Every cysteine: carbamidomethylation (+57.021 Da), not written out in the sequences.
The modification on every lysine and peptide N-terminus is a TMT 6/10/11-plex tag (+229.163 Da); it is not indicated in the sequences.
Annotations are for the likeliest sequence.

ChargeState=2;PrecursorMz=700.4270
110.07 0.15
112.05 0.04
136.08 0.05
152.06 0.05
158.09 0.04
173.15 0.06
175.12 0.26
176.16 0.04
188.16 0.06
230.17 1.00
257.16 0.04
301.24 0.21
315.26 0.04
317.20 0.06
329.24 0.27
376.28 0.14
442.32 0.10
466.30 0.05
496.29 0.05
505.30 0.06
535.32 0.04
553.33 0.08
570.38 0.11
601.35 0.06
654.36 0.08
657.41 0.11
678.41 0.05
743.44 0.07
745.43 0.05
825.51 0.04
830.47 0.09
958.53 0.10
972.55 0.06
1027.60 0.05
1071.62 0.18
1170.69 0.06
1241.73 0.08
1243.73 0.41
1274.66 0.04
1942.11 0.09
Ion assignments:
175.12 y1
743.44 y7
830.47 y8
958.53 y9
1071.62 y10
329.24 b1
442.32 b2
570.38 b3
657.41 b4
825.51 b6
1027.60 b8
158.09 y1-NH3
257.16 y2-NH3
301.24 a1
230.17 tag ion
Peptide call: VLQSPATTVVR
Match confidence: 0.99
Modified residues: only the fixed ones; Formula: C59[13C]4H111N16[15N]O18; Calculated mass: 1398.8398 Da; Mass error: -0.2 ppm; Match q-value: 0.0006; Protein: Polyribonucleotide nucleotidyltransferase 1, mitochondrial (PNPT1, Q8TCS8); Residues: 751-761; Taxon: Homo sapiens; Neutral mass: 1398.839 Da; Order taken from the database: P5-A6

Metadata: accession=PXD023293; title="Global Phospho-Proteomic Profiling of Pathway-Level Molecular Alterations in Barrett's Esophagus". Organism of origin: Homo sapiens. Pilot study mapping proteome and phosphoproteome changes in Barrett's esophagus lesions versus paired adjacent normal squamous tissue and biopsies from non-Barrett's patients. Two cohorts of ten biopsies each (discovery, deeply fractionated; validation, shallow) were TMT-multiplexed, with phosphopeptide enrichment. Sample details: material: esophageal biopsy; multiplexed: Barrett's esophagus, paired adjacent normal and non-Barrett's control biopsies. Digestion protease: trypsin. The instrument used was Q Exactive HF-X. Fragment peaks have been charge-reduced to 1+ wherever their charge could be determined.